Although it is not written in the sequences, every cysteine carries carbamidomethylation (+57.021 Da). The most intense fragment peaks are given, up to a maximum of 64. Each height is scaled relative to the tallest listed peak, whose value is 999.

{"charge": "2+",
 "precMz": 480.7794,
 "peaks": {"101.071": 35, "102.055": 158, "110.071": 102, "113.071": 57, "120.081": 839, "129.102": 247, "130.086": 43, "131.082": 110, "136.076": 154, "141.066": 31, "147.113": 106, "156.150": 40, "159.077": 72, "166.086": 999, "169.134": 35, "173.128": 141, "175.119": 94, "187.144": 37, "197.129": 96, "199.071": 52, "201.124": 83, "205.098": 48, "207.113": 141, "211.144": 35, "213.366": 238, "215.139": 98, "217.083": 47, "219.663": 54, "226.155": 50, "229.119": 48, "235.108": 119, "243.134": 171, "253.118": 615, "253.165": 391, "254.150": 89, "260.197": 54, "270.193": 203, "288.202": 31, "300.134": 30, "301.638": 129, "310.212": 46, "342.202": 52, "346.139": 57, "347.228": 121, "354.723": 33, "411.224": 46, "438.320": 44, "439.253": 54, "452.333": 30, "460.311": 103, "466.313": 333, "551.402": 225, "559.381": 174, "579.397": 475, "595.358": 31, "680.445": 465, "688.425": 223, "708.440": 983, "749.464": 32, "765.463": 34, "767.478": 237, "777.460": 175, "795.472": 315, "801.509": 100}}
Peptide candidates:
* IRPVLESF (0.98)
Monoisotopic mass: 959.5440 Da
Error: +0.2 ppm
Share of listed intensity explained: 69%
Bond coverage: 5 of 7
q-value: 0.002
Protein match: Apolipoprotein A-I L homeolog precursor (apoa1.L, Q7ZYS5)
Location: 113-120
Protein's organism: Xenopus laevis
Peptide ends: one end was not made by the enzyme
Residues the ladder does not order: I1-R2, P3-V4
Peak identities: 166.086 [y1] | 708.440 [b6] | 120.081 [imm(F)] | 253.118 [y2] | 579.397 [b5] | 680.445 [a6] | 253.165 [b2-NH3] | 466.313 [b4] | 795.472 [b7] | 767.478 [a7] | 551.402 [a5] | 270.193 [b2] | 777.460 [b7-H2O] | 243.134 [internal LE] | 102.055 [imm(E)] | 235.108 [y2-H2O] | 215.139 [internal LE-CO] | 197.129 [internal PV] | 439.253 [internal PVLE] | 199.071 [internal ES-H2O] | 342.202 [internal VLE] | 217.083 [internal ES] | 310.212 [internal PVL] | 438.320 [a4] | 169.134 [internal PV-CO] | 354.723 [b6²⁺]

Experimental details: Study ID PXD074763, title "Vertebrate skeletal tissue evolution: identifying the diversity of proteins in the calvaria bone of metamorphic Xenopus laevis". The material is from Xenopus laevis. Sample conditions: material: calvaria bone (frontoparietal); time: stage NF60 (metamorphic tadpole). enzyme=trypsin. The mass spectrometer used for acquisition was Q Exactive HF-X. Processing: isotope clusters collapsed and converted to charge 1; other peaks left as measured.